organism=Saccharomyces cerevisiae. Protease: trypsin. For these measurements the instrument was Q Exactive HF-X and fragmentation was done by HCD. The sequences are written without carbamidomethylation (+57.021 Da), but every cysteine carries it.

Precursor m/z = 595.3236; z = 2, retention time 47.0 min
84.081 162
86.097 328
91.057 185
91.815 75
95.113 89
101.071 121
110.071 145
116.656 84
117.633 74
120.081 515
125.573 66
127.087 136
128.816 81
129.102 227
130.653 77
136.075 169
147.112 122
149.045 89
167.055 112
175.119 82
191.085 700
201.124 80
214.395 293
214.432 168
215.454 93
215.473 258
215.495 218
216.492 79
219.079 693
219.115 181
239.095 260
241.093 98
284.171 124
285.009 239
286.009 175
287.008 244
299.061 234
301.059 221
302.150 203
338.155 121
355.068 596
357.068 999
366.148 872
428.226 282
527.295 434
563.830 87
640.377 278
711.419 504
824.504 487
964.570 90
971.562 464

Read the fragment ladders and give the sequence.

The precursor appears at m/z 595.3236 with charge 2+; its neutral mass is 1188.633 Da.

y series | from C-terminus | start H2O + H+ (19.018):
y1 147.112: +128.094 = K
y2 284.171: +137.059 = H
y4 428.226: +144.055 = a gap (could be G + S, in either order)
y5 527.295: +99.069 = V
y6 640.377: +113.082 = L/I
y7 711.419: +71.042 = A
y8 824.504: +113.085 = L/I
y9 971.562: +147.058 = F
From the final y ion to the whole peptide (MH+): 218.08 = a gap (could be A + M(+15.99), or M + S, in either order)

b series from the N-terminal end, starting value H+ (1.007):
b2 219.079: +218.072 = a gap (could be A + M(+15.99), or M + S, in either order)
b3 366.148: +147.069 = F

These singly charged ions give only part of the sequence: [218.072 Da]FLALV[144.055 Da]HK. Any L could be I.

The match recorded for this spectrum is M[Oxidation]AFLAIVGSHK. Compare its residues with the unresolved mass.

Gap 218.072 -> M[Oxidation]A (218.073)
Gap 144.055 -> GS (144.053)
Calculated mass 1188.633 Da; observed 1188.633 Da.

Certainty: secure
Labelled peaks:
imm. K-NH3 84.08
imm. L/I 86.10
imm. H 110.07
imm. F 120.08
y1-H2O+ 129.10
y1+ 147.11
a2+ 191.09
b2+ 219.08
int AF 219.12
y2+ 284.17
b3-CH4SO+ 302.15
a3+ 338.16
b3+ 366.15
y4+ 428.23
y5+ 527.30
y6+ 640.38
y7+ 711.42
y8+ 824.50
y9+ 971.56